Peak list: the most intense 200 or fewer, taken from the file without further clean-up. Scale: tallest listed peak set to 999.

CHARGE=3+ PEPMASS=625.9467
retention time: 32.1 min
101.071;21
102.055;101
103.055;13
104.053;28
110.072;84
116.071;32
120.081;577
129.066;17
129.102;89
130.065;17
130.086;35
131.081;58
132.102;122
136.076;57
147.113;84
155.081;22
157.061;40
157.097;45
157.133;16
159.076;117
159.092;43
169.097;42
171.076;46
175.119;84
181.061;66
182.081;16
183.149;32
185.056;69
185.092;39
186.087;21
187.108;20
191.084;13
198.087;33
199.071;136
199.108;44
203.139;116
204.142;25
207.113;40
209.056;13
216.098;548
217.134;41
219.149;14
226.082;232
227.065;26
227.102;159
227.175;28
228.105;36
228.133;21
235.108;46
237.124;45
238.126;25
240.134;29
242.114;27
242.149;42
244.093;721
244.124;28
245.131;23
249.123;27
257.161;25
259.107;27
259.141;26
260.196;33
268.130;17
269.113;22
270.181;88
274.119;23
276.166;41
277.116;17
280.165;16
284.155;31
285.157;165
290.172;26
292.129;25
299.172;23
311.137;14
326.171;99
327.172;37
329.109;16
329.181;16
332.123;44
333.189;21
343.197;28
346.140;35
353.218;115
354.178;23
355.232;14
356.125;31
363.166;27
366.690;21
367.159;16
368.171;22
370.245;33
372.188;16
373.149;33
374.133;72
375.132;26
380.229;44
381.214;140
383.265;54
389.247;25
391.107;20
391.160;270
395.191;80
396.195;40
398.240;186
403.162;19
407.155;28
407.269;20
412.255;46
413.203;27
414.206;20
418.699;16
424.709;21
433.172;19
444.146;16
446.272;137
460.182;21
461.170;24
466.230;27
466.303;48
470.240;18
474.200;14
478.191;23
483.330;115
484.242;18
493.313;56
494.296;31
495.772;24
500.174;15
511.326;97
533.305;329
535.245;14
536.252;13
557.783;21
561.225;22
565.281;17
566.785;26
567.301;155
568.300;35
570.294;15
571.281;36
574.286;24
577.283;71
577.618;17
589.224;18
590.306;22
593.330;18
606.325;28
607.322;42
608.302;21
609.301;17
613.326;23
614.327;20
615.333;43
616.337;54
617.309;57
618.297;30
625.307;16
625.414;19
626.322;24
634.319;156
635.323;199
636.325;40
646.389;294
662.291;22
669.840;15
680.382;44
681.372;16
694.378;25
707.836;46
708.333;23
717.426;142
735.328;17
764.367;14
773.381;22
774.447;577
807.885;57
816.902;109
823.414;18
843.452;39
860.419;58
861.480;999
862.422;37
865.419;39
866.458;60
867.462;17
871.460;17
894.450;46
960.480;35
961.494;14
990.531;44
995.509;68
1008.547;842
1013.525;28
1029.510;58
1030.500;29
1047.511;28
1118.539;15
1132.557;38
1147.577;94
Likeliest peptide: NEMSPGSC(cam)FWLPHGTR [near certain]
Theoretical neutral mass: 1874.8192 Da | Cleavages seen: 10 of 15 | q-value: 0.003 | Protein: Threonine--tRNA ligase, cytoplasmic (THS1, P04801) | Location: 343-358 | Specificity: one end was not made by the enzyme
Annotation: 102.055: imm(E), 104.053: imm(M), 110.072: imm(H), 120.081: imm(F), 159.092: imm(W), 175.119: y1+, 216.098: a2+, 226.082: b2-H2O+, 227.065: b2-NH3+, 242.114: internal SPG, 244.093: b2+, 259.141: y2-NH3+, 276.166: y2+, 284.155: y5++, 333.189: y3+, 444.146: b4-H2O+, 470.240: y4+, 567.301: y5+, 568.300: y5+ M+1, 680.382: y6+, 707.836: y12++, 708.333: y12++ M+1, 866.458: y7+, 867.462: y7+ M+1, 995.509: y8-H2O+, 1013.525: y8+

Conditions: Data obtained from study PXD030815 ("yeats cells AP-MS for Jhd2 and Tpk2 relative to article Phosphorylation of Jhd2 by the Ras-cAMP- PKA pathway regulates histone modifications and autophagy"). The sample comes from Saccharomyces cerevisiae. The sample: material: affinity-purified protein complexes from cell lysate; medium: YPD rich medium; time: grown to OD600 1.0; extract: anti-FLAG or IgG bead affinity purification, on-bead trypsin digest. For digestion, trypsin was used. Acquisition details: instrument Q Exactive HF, fragmentation HCD.